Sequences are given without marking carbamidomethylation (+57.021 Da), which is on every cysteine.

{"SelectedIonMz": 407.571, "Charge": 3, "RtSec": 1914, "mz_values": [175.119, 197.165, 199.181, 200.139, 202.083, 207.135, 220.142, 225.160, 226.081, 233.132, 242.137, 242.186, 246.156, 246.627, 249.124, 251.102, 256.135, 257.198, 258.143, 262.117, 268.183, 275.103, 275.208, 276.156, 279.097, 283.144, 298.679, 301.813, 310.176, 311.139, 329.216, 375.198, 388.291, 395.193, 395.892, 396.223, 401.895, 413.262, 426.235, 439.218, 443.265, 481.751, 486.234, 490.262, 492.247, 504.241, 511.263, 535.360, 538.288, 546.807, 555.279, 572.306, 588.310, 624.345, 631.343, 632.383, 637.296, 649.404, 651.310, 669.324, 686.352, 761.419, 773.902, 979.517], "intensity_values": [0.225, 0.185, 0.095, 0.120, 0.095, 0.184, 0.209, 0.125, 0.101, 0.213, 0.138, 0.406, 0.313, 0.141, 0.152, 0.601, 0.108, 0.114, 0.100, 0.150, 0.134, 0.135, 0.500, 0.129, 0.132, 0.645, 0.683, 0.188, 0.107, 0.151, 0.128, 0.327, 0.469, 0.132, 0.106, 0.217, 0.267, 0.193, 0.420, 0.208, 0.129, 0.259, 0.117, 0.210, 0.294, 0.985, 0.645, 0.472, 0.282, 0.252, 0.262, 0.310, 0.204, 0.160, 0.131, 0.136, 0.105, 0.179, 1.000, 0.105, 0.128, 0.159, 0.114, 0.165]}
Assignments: y2 275.208, y4 535.360, y3 388.291, b4-NH3 426.235, b2 242.186, b5 572.306, y9-NH3++ 538.288, parent-NH3+++ 401.895, b5-NH3 555.279, y8-NH3++ 481.751, y9++ 546.807, y8++ 490.262, y5 649.404, y8 979.517, y6-NH3 761.419, y5-NH3 632.383, y4++ 268.183, b4 443.265, b3 329.216, b6 686.352, b2-NH3 225.160, y2-H2O 257.198, b6-NH3 669.324
Sequence: KLSNENFLKK [firm]
Chemical formula: C55H93N15O16 | Calculated monoisotopic mass: 1219.6925 Da | Explained intensity: 35% | Backbone bonds with an ion: 8 of 9 | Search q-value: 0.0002 | Protein's organism: Aquifex aeolicus | Measured neutral mass: 1219.691 Da | Residues whose order the peaks leave open: none

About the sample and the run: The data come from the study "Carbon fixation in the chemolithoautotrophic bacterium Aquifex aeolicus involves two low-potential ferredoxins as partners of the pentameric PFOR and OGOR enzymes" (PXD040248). The material is from Aquifex aeolicus. Recorded for this sample: strain: VF5; material: cells; medium: SME mineral medium with H2/CO2 and thiosulfate; time: late exponential phase; extract: soluble fraction. Peptides were produced with trypsin as the protease. Fragmentation: HCD; instrument: Q Exactive.